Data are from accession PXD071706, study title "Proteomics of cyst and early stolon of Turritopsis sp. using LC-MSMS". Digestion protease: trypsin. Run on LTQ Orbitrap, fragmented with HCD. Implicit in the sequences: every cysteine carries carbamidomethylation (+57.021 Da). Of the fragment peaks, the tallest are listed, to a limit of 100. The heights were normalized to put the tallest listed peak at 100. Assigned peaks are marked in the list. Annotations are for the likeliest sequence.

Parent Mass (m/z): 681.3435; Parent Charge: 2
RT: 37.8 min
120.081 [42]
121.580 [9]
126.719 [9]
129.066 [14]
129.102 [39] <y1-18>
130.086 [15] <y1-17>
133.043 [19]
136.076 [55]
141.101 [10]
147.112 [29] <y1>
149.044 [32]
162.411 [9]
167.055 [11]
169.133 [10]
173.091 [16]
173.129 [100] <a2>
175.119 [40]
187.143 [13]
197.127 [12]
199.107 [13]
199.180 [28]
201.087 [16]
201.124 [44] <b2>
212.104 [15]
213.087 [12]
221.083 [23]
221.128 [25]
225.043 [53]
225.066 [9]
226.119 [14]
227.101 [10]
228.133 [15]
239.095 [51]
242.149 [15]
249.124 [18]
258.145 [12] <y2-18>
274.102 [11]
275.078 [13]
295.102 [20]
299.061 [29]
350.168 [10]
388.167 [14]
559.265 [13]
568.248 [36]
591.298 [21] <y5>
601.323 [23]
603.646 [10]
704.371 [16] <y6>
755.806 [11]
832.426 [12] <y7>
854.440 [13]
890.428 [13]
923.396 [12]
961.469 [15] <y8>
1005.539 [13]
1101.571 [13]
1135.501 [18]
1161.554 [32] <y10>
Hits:
* SIAEEQISDLEK | secure, 99%
Modified residues: none
Chemical formula: C57H96N14O24
Precursor error: +0.2 ppm
Explained intensity: 27%
Cleavages seen: 6 of 11
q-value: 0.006